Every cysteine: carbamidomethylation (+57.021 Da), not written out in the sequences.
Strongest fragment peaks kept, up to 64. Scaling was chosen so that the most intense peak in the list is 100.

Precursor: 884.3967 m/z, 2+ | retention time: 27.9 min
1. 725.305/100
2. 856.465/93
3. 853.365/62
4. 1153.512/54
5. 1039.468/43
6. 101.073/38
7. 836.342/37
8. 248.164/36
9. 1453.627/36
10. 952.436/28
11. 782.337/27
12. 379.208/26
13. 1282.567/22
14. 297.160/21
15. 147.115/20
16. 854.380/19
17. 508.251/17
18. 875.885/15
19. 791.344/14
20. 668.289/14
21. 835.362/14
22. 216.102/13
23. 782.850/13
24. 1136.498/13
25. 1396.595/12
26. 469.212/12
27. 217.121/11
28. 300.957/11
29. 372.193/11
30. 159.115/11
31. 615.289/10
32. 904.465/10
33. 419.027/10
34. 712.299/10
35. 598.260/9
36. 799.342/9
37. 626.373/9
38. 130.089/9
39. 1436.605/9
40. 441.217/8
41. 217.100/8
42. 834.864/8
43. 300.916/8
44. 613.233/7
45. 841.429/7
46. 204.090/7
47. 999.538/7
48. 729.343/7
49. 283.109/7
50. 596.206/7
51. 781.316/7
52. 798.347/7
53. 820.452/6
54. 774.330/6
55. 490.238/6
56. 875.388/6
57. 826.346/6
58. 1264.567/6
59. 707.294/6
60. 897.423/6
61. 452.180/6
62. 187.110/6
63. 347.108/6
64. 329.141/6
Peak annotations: y1 +K = 147.115, y2 +T = 248.164, y3 +M = 379.208, y4 +E = 508.251, y5 +C = 668.289, y6 +G = 725.305, y7 +Q = 853.365, y8 +V = 952.436, y9 +S = 1039.468, y10 +N = 1153.512, y11 +E = 1282.567, y12 +N = 1396.595, y13 +G = 1453.627, y14(2+) +Q = 791.344, y15(2+) +S = 834.864, b2 +VS = 187.110, b4 +QG = 372.193, y1-17 = 130.089, y4-18 = 490.238, y6-18 = 707.294, y7-18 = 835.362, y7-17 = 836.342, y13-17 = 1436.605, y14-18(2+) = 782.337, y15-17(2+) = 826.346, b3-18 = 297.160, b5-17 = 469.212, b6-17 = 598.260, b7-17 = 712.299, b8-18 = 798.347, b9-18 = 897.423, a2 = 159.115, precursor-18(2+) = 875.388, precursor-17(2+) = 875.885, internal SQ = 216.102, internal GCE = 347.108, imm. Q = 101.073
Peptide: VSQGNENSVQGCEMTK [0.99]
PTMs: only the fixed ones; Molecular formula: C68H114N22O29S2; Precursor mass error: +12.7 ppm; Cleavages seen: 15 of 15; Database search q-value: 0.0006; From protein: Putative exopolyphosphatase, Ppx (BTBSAS_90033, A0A1D2K261); Location: 218-233; Residues whose order the peaks leave open: none

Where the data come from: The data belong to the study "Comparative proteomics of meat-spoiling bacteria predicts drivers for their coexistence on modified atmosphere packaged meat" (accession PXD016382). Experimental condition: material: bacterial cells; medium: meat simulation medium; time: exponential growth phase. Protease: trypsin. Spectra were recorded on Q Exactive HF-X using HCD fragmentation.